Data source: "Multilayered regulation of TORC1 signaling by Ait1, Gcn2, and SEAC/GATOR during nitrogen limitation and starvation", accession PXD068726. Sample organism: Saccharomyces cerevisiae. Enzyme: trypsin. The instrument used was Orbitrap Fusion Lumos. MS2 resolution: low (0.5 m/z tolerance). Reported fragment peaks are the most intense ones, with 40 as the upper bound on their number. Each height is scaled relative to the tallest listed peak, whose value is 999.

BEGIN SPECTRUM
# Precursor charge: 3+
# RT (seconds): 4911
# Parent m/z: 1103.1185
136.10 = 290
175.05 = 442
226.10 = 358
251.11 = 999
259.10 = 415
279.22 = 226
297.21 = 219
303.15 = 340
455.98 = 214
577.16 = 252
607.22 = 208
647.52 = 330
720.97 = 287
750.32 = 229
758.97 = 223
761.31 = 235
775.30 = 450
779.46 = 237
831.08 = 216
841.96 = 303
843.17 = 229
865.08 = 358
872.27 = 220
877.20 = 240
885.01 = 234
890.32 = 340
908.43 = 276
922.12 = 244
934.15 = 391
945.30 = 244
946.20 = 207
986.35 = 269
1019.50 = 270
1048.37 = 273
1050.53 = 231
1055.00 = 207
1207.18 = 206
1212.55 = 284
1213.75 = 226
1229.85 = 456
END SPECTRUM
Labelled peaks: 175.05 y1, 303.15 y2, 775.30 y6, 890.32 y7, 1019.50 y8, 607.22 y10(2+), 922.12 y16(2+), 986.35 y17(2+), 1229.85 y21(2+), 279.22 b2, 1048.37 b18(2+), 872.27 y7-H2O, 761.31 b6-H2O, 251.11 a2, 136.10 imm(Y)
Call: DYEEELANDQEEEEGQGEGHEN[Deamidated]QSQEQR
P(correct): 75%
Other possibilities: DYEEELANDQEEEEGQGEGHENQ[Deamidated]SQEQR [10%]; something else [15%]
These differ only in where the modification sits.
Protein: Cell division control protein 3 (CDC3, P32457)
Location: 152-179
Observed mass: 3306.334 Da